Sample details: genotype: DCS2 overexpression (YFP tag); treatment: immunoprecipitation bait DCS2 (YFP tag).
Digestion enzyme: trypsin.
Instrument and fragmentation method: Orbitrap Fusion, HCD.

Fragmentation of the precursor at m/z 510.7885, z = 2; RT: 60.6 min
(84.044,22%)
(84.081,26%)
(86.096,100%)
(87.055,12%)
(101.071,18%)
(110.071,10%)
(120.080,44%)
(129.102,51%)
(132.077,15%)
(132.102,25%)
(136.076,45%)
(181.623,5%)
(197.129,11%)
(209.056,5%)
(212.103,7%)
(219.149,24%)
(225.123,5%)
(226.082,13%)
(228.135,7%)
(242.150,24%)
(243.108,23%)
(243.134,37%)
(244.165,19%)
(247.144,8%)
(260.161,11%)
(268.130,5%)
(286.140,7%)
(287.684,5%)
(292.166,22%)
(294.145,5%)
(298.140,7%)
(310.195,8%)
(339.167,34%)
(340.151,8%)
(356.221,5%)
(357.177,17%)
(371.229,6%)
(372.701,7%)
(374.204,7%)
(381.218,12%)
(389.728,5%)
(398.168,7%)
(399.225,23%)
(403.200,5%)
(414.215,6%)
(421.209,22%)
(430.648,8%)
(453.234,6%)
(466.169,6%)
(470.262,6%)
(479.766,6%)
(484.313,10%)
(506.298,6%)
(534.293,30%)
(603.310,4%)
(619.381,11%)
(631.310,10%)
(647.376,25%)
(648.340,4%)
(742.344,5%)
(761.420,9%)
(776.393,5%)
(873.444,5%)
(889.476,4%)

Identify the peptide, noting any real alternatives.
YKELINQL [99%]

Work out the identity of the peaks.
86.096 = L/I immonium, 136.076 = Y immonium, 243.134 = y2-NH3, 534.293 = b4, 84.081 = K-NH3 immonium, 132.102 = y1, 647.376 = b5, 242.150 = y2-H2O, 243.108 = int NQ, 421.209 = b3, 292.166 = b2, 84.044 = E-H2O immonium, 101.071 = Q immonium, 357.177 = y3-NH3, 381.218 = b6^2, 87.055 = N immonium, 260.161 = y2, 619.381 = a5, 484.313 = int KELI, 761.420 = b6, 228.135 = int IN, 374.204 = y3, 372.701 = b6-NH3^2, 506.298 = a4, 470.262 = y4-NH3, 371.229 = int KEL, 356.221 = int ELI, 403.200 = b3-H2O, 889.476 = b7

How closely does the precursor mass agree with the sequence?
m/z (calc) = 510.7898; error = -2.6 ppm.

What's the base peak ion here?
The m/z 86.096 peak is L/I immonium, meaning the immonium ion of leucine or isoleucine.

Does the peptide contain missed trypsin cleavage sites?
No cut occurred after K2, so the count is 1.